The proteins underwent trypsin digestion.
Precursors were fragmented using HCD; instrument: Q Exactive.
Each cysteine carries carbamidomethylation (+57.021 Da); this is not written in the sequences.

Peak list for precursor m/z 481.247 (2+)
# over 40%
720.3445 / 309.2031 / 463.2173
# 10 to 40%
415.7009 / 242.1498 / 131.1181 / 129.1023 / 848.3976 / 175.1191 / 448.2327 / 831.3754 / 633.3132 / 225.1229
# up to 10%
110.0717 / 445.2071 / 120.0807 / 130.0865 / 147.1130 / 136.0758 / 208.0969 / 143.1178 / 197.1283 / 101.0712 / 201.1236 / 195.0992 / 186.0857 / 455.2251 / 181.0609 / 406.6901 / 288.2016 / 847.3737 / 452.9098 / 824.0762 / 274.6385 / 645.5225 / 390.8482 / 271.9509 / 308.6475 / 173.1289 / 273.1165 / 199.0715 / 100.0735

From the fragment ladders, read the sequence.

At charge 2+, a precursor m/z of 481.247 gives a neutral mass of 960.479 Da.

The y ladder begins at 19.018 (water plus a proton) and is read from the C-terminus:
y1 175.1191: +156.1013 = R
y2 288.2016: +113.0825 = L/I
y3 448.2327: +160.0311 = C(+57.02)
y5 633.3132: +185.0805 = a gap that fits A + N, or G + Q (order open)
y6 720.3445: +87.0313 = S
y7 848.3976: +128.0531 = Q
MH+ - last y ion: 113.09 = L/I

The steps fix LQS<gap 185.0805>CLR, where a mass stands for residues that they leave open. L stands for leucine or isoleucine, which have the same mass.

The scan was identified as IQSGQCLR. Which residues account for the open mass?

185.0805 Da is GQ, whose residues add up to 185.080.
Total: 960.481 Da calculated, 960.479 Da from the precursor.

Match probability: 99%
Fragment ions: 101.0712: immonium Q; 175.1191: y1; 186.0857: int. GQ; 225.1229: b2-17; 242.1498: b2; 273.1165: int. QSG; 288.2016: y2; 308.6475: y5-17(2+); 415.7009: y7-18(2+); 448.2327: y3; 633.3132: y5; 720.3445: y6; 831.3754: y7-17; 848.3976: y7